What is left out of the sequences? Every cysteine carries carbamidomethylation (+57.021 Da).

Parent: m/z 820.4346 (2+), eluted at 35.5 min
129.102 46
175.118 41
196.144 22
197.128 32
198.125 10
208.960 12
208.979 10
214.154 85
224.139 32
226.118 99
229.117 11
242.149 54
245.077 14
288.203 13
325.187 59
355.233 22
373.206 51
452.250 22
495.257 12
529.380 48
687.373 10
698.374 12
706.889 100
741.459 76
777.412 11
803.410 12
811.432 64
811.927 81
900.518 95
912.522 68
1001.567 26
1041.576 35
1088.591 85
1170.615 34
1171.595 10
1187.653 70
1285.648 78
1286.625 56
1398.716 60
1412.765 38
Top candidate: QLIDEEGNPDLKLR
ID confidence: very strong, 99%
Chemical formula: C70H118N20O25
Precursor error: -1.9 ppm
Matched intensity: 49%
Cleavages seen: 9 of 13
Observed mass: 1638.855 Da
Stretches of unproven order: Q1-L2, G7-N8, P9-D10, L11-K12
Peak identities: a2 (214.154), parent-NH3++ (811.927), y11 (1285.648), y6 (741.459), y8 (912.522), parent-H2O++ (811.432), y12 (1398.716), b2 (242.149), y4 (529.380), y1 (175.118), y9 (1041.576), y10 (1170.615), b2-H2O (224.139), b4-H2O (452.250), b3 (355.233), internal-DE (245.077), y2 (288.203), internal-ID (229.117)

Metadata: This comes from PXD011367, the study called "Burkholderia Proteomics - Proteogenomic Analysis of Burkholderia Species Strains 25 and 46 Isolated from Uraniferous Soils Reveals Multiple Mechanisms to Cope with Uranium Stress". The specimen is from Burkholderia sp. H5.7(2011). Sample details: strain: SRS-46; genome: SAMN08567954; material: cells; treatment: untreated (no uranium); dose: 0 µM uranium; time: 1 day; medium: 4 M medium with 0.04% yeast extract. Proteolysis: trypsin. Measurements were performed with Q Exactive as the instrument.